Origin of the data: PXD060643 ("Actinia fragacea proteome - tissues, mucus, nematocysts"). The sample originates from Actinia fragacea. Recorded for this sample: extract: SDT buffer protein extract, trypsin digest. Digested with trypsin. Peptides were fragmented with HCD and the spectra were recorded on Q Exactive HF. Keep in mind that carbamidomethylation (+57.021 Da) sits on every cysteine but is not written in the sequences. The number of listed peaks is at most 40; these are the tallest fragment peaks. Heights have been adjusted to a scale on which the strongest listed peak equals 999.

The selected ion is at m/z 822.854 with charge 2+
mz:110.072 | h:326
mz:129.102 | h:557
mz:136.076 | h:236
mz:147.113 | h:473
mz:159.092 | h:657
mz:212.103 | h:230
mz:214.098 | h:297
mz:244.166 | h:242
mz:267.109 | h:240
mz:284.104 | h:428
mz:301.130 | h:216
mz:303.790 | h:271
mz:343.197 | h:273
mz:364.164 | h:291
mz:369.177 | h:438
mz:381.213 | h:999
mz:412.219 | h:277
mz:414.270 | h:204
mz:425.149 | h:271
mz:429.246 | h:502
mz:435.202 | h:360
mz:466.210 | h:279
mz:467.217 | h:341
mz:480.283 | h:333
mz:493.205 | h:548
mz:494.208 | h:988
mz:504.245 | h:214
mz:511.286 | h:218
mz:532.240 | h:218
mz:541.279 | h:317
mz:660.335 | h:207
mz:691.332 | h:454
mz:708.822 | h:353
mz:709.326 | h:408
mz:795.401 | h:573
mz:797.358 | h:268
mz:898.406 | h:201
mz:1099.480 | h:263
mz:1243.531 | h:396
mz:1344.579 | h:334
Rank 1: WNTGSSNTSFQAGCK
Match probability: 0.99
Calculated monoisotopic mass: 1643.6998 Da; Backbone bonds with an ion: 8 of 14; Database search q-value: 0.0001; Cleavage: one end was not made by the enzyme
Peak assignments:
129.10	y1-H2O
147.11	y1
159.09	immonium W
284.10	b2-NH3
301.13	b2
364.16	y3
435.20	y4
797.36	y7
898.41	y8
1099.48	y10
1243.53	y12
1344.58	y13